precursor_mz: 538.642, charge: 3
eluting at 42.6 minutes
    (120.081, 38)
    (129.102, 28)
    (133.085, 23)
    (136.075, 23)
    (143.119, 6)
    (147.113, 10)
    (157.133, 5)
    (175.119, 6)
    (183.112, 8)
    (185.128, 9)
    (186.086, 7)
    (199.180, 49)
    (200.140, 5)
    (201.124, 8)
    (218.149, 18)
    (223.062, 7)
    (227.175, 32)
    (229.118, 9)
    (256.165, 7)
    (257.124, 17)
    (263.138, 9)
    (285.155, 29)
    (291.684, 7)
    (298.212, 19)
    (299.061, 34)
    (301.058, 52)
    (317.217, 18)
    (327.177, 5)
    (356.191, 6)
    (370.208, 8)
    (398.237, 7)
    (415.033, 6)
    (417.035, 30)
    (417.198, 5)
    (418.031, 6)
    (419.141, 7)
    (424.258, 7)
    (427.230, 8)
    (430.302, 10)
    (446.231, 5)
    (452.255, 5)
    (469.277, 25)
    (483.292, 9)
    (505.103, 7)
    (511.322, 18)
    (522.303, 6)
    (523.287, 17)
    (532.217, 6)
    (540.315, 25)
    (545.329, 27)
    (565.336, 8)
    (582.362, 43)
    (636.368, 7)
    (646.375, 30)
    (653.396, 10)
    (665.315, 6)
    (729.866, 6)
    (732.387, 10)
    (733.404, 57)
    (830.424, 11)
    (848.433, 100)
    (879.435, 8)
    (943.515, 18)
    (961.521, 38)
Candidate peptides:
- ILAVNAALDSTDLVAK (prob. 0.99)
Bond coverage: 13 of 15
Assigned peaks: {"147.11": "y1", "218.15": "y2", "317.22": "y3", "430.30": "y4", "545.33": "y5", "646.38": "y6", "733.40": "y7", "848.43": "y8", "961.52": "y9", "227.18": "b2", "298.21": "b3", "511.32": "b5", "582.36": "b6", "653.40": "b7", "129.10": "y1-H2O", "200.14": "y2-H2O", "201.12": "y2-NH3", "830.42": "y8-H2O", "943.52": "y9-H2O", "565.34": "b6-NH3", "636.37": "b7-NH3", "199.18": "a2", "157.13": "int LA-CO", "185.13": "int LA", "186.09": "int NA", "229.12": "int LD", "256.17": "int AAL", "257.12": "int NAA", "285.16": "int AVN", "356.19": "int AVNA", "370.21": "int NAAL", "398.24": "int LAVN", "417.20": "int LDST", "419.14": "int DSTD"}

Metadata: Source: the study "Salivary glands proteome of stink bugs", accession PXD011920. Salivary glands of four mature females per species dissected, sonicated in extraction buffer, centrifuged; reduced, alkylated, 2D Clean-Up Kit, in-solution trypsin digestion; nanoLC-ESI Q Exactive Plus, positive mode. Sample details: material: salivary glands (mature females); extract: soluble protein, trypsin digest. The protease used was trypsin. Spectrometer: Q Exactive Plus.